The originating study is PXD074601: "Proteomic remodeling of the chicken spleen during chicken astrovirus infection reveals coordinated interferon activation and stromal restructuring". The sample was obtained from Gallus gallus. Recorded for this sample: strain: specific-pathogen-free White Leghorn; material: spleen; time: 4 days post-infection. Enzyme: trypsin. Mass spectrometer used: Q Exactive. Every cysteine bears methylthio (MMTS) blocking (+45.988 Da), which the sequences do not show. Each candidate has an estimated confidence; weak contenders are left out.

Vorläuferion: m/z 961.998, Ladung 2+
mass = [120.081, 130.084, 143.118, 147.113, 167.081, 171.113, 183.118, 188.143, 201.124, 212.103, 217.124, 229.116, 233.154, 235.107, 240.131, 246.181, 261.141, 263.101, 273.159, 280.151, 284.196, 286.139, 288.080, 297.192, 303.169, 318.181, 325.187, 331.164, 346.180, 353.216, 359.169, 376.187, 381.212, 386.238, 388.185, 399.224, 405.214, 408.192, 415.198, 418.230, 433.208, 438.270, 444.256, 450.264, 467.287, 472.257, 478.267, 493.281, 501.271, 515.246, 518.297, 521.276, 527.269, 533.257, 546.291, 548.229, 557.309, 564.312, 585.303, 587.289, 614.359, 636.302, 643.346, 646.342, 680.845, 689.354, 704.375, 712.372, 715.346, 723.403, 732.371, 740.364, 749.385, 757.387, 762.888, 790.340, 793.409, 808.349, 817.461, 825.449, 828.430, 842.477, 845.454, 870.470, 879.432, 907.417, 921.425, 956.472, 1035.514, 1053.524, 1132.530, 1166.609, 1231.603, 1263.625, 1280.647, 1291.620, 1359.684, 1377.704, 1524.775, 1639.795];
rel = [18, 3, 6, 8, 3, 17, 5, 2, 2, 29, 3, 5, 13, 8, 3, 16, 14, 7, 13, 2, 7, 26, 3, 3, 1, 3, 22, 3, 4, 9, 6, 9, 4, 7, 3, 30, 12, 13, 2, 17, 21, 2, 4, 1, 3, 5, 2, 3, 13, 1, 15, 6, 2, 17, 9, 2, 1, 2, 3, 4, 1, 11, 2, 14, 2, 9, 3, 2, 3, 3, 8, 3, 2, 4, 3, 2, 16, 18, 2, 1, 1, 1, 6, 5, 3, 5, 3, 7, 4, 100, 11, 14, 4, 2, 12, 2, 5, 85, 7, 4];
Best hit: LGLDFPNLPYFIDGDVK (confidence 0.99)
Calculated monoisotopic mass: 1921.9826 Da | Intensity explained: 74% | Organism: Gallus gallus | Neutral mass: 1921.981 Da | Order taken from the database: L1-G2, G14-D15
Fragment ions: y1 (147.11) | y2 (246.18) | y4 (418.23) | y5 (533.26) | y6 (646.34) | y7 (793.41) | y8 (956.47) | y9 (1053.52) | y9^2+ (527.27) | y10 (1166.61) | y11 (1280.65) | y12 (1377.70) | y12^2+ (689.35) | y13 (1524.78) | y13^2+ (762.89) | y14 (1639.80) | b2 (171.11) | b3 (284.20) | b4 (399.22) | b5 (546.29) | b6 (643.35) | b7 (757.39) | b8 (870.47) | y1-NH3 (130.08) | y5-H2O (515.25) | y9-H2O (1035.51) | y11-NH3 (1263.63) | y12-H2O (1359.68) | y12-NH3^2+ (680.85) | b4-H2O (381.21) | b7-NH3 (740.36) | a2 (143.12) | a5 (518.30) | a8 (842.48) | internal PN (212.10) | internal DF-CO (235.11) | internal DF (263.10) | internal GLD (286.14) | internal PNL (325.19) | internal FPN (359.17) | internal LDF (376.19) | internal PYF (408.19) | internal GLDF (433.21) | internal FPNL (472.26) | internal LPYF (521.28) | internal PNLPY (585.30) | internal PYFID (636.30) | internal PNLPYF (732.37) | F immonium (120.08)